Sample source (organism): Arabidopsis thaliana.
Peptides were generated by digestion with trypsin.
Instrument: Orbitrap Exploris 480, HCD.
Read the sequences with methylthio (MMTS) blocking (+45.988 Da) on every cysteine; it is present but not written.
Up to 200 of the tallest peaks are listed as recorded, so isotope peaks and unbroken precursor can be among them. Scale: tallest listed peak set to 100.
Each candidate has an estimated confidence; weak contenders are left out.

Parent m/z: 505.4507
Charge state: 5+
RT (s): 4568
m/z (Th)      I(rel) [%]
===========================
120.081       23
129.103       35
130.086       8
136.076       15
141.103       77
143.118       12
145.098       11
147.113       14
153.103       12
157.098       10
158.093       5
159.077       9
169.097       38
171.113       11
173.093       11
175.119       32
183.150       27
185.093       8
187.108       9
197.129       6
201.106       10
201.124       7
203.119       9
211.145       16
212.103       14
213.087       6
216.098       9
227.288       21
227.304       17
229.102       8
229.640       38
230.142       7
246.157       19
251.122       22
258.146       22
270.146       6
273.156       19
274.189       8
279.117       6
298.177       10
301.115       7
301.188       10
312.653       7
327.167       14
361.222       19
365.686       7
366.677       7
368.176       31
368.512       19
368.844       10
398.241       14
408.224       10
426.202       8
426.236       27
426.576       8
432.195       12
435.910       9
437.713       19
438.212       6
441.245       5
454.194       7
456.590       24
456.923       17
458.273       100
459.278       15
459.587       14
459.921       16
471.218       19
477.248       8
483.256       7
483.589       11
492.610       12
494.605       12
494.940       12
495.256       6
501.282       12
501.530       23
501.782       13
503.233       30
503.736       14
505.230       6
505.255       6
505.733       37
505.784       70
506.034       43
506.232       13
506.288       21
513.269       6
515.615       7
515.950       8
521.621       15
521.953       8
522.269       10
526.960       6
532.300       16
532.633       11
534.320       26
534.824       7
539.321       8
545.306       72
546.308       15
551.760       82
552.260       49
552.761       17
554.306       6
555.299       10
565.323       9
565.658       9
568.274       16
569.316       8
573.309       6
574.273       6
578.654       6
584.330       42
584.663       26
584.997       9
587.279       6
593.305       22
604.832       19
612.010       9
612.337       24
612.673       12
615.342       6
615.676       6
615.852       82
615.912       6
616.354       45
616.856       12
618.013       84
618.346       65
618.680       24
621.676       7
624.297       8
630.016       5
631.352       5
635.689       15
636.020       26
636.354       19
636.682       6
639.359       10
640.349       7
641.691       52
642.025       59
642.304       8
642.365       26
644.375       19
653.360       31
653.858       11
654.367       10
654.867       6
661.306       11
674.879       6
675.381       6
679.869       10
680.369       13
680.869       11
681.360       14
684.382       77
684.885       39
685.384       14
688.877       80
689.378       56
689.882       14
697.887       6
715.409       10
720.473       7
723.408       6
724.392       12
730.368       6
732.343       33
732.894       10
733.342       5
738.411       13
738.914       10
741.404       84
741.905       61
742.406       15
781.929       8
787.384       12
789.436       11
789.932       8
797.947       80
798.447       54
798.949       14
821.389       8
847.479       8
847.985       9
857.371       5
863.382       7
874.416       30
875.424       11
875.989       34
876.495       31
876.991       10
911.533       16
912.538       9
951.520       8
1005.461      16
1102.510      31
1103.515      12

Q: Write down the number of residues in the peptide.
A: 24 residues long.

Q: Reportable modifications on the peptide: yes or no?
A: Nope.

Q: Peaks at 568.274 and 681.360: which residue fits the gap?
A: A gap of 113.086 fits leucine or isoleucine (L/I), residue mass 113.084.

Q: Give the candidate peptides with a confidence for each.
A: {"VANGEPLPLSQSEVPMSGHAFEAR": "high"}

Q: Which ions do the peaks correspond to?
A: 120.081 [F immonium], 143.118 [a2], 153.103 [b2-H2O], 158.093 [y1-NH3], 171.113 [b2], 175.119 [y1], 246.157 [y2], 365.686 [y6^2], 368.176 [y10^3], 368.512 [y10^3+i], 368.844 [y10^3+2i], 437.713 [y8^2], 438.212 [y8^2+i], 454.194 [b5-NH3], 471.218 [b5], 503.233 [y9^2], 503.736 [y9^2+i], 522.269 [y4], 551.760 [y10^2], 552.260 [y10^2+i], 552.761 [y10^2+2i], 568.274 [b6], 593.305 [y5], 653.360 [a7], 654.367 [a7+i], 681.360 [b7], 730.368 [y6], 787.384 [y7], 874.416 [y8], 875.424 [y8+i], 1005.461 [y9], 1102.510 [y10], 1103.515 [y10+i]

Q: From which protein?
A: Methylcrotonoyl-CoA carboxylase subunit alpha, mitochondrial (MCCA, Q42523), residues 352 to 375 (other genes whose proteins hold it: 2).

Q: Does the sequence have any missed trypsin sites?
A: No site was missed.